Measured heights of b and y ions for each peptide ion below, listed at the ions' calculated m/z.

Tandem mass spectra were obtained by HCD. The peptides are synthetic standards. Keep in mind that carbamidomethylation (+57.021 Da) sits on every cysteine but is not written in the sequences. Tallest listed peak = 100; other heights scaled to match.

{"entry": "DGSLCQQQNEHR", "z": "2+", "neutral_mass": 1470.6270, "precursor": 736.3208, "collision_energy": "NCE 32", "peaks": [[173.056, 12.6, "b2"], [175.119, 38.7, "y1"], [260.088, 72.7, "b3"], [312.178, 54.5, "y2"], [373.172, 13.6, "b4"], [441.220, 18.3, "y3"], [470.223, 3.3, "y7^2"], [533.202, 16.6, "b5"], [550.239, 44.5, "y8^2"], [555.263, 43.0, "y4"], [606.781, 26.0, "y9^2"], [650.297, 14.3, "y10^2"], [661.261, 3.4, "b6"], [678.807, 21.6, "y11^2"], [683.322, 53.7, "y5"], [789.320, 7.0, "b7"], [811.381, 68.3, "y6"], [939.439, 76.4, "y7"], [1099.470, 100.0, "y8"], [1212.554, 11.5, "y9"], [1297.523, 4.5, "b11"]]}

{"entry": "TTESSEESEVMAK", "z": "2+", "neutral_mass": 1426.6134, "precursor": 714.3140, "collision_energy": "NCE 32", "peaks": [[147.113, 23.5, "y1"], [203.103, 83.7, "b2"], [218.150, 33.8, "y2"], [332.145, 9.8, "b3"], [349.190, 66.9, "y3"], [419.177, 5.7, "b4"], [448.259, 32.9, "y4"], [505.229, 2.3, "y9^2"], [506.209, 2.8, "b5"], [577.301, 12.6, "y5"], [664.333, 48.8, "y6"], [793.376, 51.1, "y7"], [851.326, 2.4, "b8"], [922.419, 42.8, "y8"], [1009.451, 59.4, "y9"], [1079.438, 5.4, "b10"], [1096.483, 100.0, "y10"], [1225.525, 69.1, "y11"], [1326.573, 3.4, "y12"]]}

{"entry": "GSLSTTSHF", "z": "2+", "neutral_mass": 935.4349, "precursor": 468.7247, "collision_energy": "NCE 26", "peaks": [[145.061, 10.7, "b2"], [166.086, 2.1, "y1"], [258.145, 6.1, "b3"], [296.640, 1.1, "y5^2"], [303.145, 11.1, "y2"], [340.156, 1.0, "y6^2"], [345.177, 11.5, "b4"], [386.185, 1.1, "b8^2"], [390.177, 9.2, "y3"], [396.698, 14.3, "y7^2"], [440.214, 1.5, "y8^2"], [446.225, 0.8, "b5"], [491.225, 18.4, "y4"], [547.272, 0.3, "b6"], [592.273, 46.6, "y5"], [679.305, 100.0, "y6"], [771.363, 0.8, "b8"], [792.389, 14.6, "y7"]]}

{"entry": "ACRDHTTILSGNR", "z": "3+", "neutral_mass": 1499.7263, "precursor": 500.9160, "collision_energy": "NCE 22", "peaks": [[175.119, 10.8, "y1"], [320.635, 15.6, "b5^2"], [346.183, 17.5, "y3"], [371.158, 54.8, "b6^2"], [421.682, 100.0, "b7^2"], [431.243, 8.3, "y8^2"], [433.215, 62.3, "y4"], [478.224, 73.8, "b8^2"], [534.766, 43.2, "b9^2"], [546.299, 84.9, "y5"], [578.282, 17.8, "b10^2"], [640.262, 18.4, "b5"], [659.383, 32.0, "y6"], [741.310, 4.0, "b6"], [760.431, 29.2, "y7"], [861.479, 5.4, "y8"]]}

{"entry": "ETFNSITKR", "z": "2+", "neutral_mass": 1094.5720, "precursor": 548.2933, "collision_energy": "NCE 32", "peaks": [[175.119, 36.0, "y1"], [231.098, 25.9, "b2"], [302.692, 5.6, "y5^2"], [303.214, 13.3, "y2"], [359.714, 19.2, "y6^2"], [378.166, 2.9, "b3"], [404.262, 61.5, "y3"], [433.248, 58.3, "y7^2"], [483.772, 36.4, "y8^2"], [492.209, 1.3, "b4"], [517.346, 41.2, "y4"], [579.241, 2.3, "b5"], [604.378, 93.5, "y5"], [718.421, 100.0, "y6"], [865.489, 66.2, "y7"], [921.468, 0.7, "b8"], [966.537, 4.2, "y8"]]}

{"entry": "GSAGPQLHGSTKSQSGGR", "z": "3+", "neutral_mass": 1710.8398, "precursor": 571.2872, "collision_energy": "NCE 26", "peaks": [[145.061, 11.3, "b2"], [216.098, 3.2, "b3"], [273.119, 17.9, "b4"], [289.162, 0.9, "y3"], [296.146, 3.5, "y6^2"], [360.193, 3.8, "y7^2"], [376.194, 7.9, "y4"], [410.717, 1.6, "y8^2"], [454.233, 4.8, "y9^2"], [482.744, 22.6, "y10^2"], [498.231, 1.2, "b6"], [504.252, 6.1, "y5"], [551.273, 42.5, "y11^2"], [561.289, 11.5, "b12^2"], [591.284, 21.9, "y6"], [604.805, 6.1, "b13^2"], [607.815, 20.0, "y12^2"], [611.315, 5.2, "b7"], [668.834, 2.3, "b14^2"], [671.845, 6.5, "y13^2"], [712.350, 2.8, "b15^2"], [720.371, 100.0, "y14^2"], [748.374, 6.7, "b8"], [748.882, 93.6, "y15^2"], [784.400, 56.7, "y16^2"], [805.395, 1.0, "b9"], [892.427, 0.9, "b10"], [964.481, 2.6, "y10"], [993.475, 3.3, "b11"], [1101.540, 1.5, "y11"], [1121.570, 1.0, "b12"]]}

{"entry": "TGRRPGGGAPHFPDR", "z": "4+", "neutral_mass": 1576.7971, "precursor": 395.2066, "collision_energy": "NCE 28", "peaks": [[158.092, 0.7, "b3^2"], [159.076, 1.4, "b2"], [175.119, 24.0, "y1"], [194.103, 5.3, "y3^2"], [236.143, 2.3, "b4^2"], [267.637, 5.0, "y4^2"], [290.146, 3.4, "y2"], [303.167, 0.7, "b10^3"], [315.178, 0.4, "b3"], [336.167, 0.6, "y5^2"], [341.691, 0.4, "b7^2"], [348.853, 27.6, "b11^3"], [370.202, 2.6, "b8^2"], [384.693, 3.3, "y6^2"], [387.199, 86.8, "y3"], [397.876, 4.5, "b12^3"], [405.720, 100.0, "b9^2"], [420.212, 1.2, "y7^2"], [421.883, 0.5, "y12^3"], [448.722, 0.5, "y8^2"], [454.246, 61.5, "b10^2"], [468.569, 2.3, "b14^3"], [477.233, 0.9, "y9^2"], [492.924, 1.5, "y14^3"], [505.744, 1.1, "y10^2"], [522.776, 69.4, "b11^2"], [534.267, 35.5, "y4"], [554.270, 1.7, "y11^2"], [596.310, 1.9, "b12^2"], [671.326, 3.5, "y5"], [768.379, 0.8, "y6"]]}

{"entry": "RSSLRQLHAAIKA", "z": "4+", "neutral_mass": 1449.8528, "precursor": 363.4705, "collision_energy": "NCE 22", "peaks": [[218.150, 26.2, "y2"], [237.158, 16.1, "y5^2"], [244.140, 8.7, "b2"], [326.858, 100.0, "b8^3"], [331.172, 9.5, "b3"], [331.234, 31.3, "y3"], [350.537, 48.0, "b9^3"], [364.712, 16.3, "b6^2"], [374.216, 56.6, "b10^3"], [402.271, 26.8, "y4"], [411.911, 7.5, "b11^3"], [421.254, 70.6, "b7^2"], [432.258, 6.2, "y12^3"], [454.609, 7.9, "b12^3"], [473.308, 45.5, "y5"], [489.783, 75.6, "b8^2"], [525.302, 7.4, "b9^2"], [560.820, 69.3, "b10^2"], [604.367, 4.3, "y11^2"], [617.362, 51.2, "b11^2"]]}

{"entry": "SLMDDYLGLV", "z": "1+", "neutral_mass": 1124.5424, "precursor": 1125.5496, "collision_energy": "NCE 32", "peaks": [[201.123, 92.3, "b2"], [231.170, 11.0, "y2"], [332.164, 38.6, "b3"], [401.276, 14.2, "y4"], [447.191, 65.7, "b4"], [562.218, 100.0, "b5"], [725.281, 74.8, "b6"], [838.365, 21.3, "b7"], [895.387, 47.2, "b8"]]}

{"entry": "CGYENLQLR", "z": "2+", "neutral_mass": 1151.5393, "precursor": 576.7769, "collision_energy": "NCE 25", "peaks": [[175.119, 31.1, "y1"], [218.059, 49.0, "b2"], [288.203, 41.1, "y2"], [381.123, 59.5, "b3"], [416.262, 66.7, "y3"], [468.251, 16.7, "y7^2"], [510.165, 20.5, "b4"], [529.346, 25.4, "y4"], [643.389, 62.9, "y5"], [737.292, 8.1, "b6"], [772.431, 100.0, "y6"], [865.351, 7.5, "b7"], [935.495, 66.7, "y7"], [992.516, 28.5, "y8"]]}